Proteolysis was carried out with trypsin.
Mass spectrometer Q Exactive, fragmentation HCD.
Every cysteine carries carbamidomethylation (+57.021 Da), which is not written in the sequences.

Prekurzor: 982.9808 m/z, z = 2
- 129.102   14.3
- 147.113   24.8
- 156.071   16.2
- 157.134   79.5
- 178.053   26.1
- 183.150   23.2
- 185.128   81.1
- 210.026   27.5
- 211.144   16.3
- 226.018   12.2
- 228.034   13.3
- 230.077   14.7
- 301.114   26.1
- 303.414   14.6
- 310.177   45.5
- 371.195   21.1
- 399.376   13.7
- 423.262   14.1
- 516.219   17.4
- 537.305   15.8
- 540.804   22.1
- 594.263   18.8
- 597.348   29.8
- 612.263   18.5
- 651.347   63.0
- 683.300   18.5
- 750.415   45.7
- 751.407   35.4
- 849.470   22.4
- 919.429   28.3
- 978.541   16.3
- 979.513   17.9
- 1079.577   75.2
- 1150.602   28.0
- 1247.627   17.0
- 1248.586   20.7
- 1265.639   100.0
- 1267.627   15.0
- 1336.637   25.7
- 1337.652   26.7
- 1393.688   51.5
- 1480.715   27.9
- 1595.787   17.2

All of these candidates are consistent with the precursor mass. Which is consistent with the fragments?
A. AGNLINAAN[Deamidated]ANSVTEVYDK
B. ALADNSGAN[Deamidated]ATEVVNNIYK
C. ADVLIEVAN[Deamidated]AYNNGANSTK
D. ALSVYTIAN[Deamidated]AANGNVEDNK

Candidate B, ALADNSGAN[Deamidated]ATEVVNNIYK.

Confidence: firm, 98%
Labelled peaks:
mz,ion
147.113,y1
310.177,y2
423.262,y3
537.305,y4
651.347,y5
750.415,y6
849.470,y7
978.541,y8
1079.577,y9
1150.602,y10
1265.639,y11
1393.688,y13
1480.715,y14
185.128,b2
371.195,b4
129.102,y1-H2O
1247.627,y11-H2O
612.263,b7-NH3
683.300,b8-NH3
157.134,a2
230.077,DN internal
301.114,ADN internal